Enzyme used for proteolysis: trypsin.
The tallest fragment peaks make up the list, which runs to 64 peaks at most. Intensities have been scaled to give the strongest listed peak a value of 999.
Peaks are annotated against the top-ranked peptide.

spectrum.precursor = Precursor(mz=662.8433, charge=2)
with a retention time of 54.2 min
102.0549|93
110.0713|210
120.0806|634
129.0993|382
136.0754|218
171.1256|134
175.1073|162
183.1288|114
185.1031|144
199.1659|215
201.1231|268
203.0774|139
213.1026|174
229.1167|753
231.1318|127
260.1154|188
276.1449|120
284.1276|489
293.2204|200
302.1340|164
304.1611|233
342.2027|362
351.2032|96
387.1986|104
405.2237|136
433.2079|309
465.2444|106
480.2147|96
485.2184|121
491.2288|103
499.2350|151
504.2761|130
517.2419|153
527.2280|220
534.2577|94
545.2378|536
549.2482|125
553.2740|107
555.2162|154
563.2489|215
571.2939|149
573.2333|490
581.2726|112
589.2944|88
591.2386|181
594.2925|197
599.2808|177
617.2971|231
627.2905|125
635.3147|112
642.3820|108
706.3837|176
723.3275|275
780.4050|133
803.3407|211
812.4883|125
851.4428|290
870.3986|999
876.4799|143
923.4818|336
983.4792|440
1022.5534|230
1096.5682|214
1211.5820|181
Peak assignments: 351.20: y3 +GFK | 465.24: y4 +N | 594.29: y5 +E | 723.33: y6 +E | 870.40: y7 +F | 983.48: y8 +L | 1096.57: y9 +L | 1211.58: y10 +D | 229.12: b2 +ID | 342.20: b3 +L | 201.12: a2 | 102.05: imm. E | 120.08: imm. F
Possible identities:
  IDLLFEENGFK, probability 0.99
Precursor error: +0.7 ppm; Explained intensity: 33%; Bond coverage: 8 of 10; Neutral mass: 1323.672 Da